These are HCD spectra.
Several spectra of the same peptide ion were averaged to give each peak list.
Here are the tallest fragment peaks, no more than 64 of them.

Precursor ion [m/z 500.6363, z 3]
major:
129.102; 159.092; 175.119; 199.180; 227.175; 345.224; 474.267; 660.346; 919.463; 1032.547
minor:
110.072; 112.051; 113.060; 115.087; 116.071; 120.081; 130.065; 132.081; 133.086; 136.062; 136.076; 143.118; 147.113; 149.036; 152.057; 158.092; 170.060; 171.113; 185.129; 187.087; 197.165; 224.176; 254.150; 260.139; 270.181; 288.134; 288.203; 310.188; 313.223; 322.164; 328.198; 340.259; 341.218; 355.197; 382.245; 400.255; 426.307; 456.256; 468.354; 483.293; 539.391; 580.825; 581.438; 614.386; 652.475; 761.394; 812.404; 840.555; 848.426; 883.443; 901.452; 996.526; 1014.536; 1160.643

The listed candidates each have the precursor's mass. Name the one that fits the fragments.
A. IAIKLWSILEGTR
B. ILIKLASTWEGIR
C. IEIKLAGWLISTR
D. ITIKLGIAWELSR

Pick B, ILIKLASTWEGIR.

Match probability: 0.99
Annotated peaks:
int(GI-CO): 143.118
y1-NH3+: 158.092
imm(W): 159.092
int(GI): 171.113
y1+: 175.119
int(LA): 185.129
a2+: 199.180
b2+: 227.175
int(TW-CO): 260.139
int(TW): 288.134
y2+: 288.203
int(KLA): 313.223
y5-NH3++: 322.164
y3-NH3+: 328.198
b3+: 340.259
y3+: 345.224
int(KLAS): 400.255
int(IKLA): 426.307
y4-H2O+: 456.256
b4+: 468.354
y4+: 474.267
y10++: 580.825
b5+: 581.438
b6+: 652.475
y5+: 660.346
y6+: 761.394
b8+: 840.555
y7+: 848.426
y8-H2O+: 901.452
y8+: 919.463
y9-H2O+: 1014.536
y9+: 1032.547
y10+: 1160.643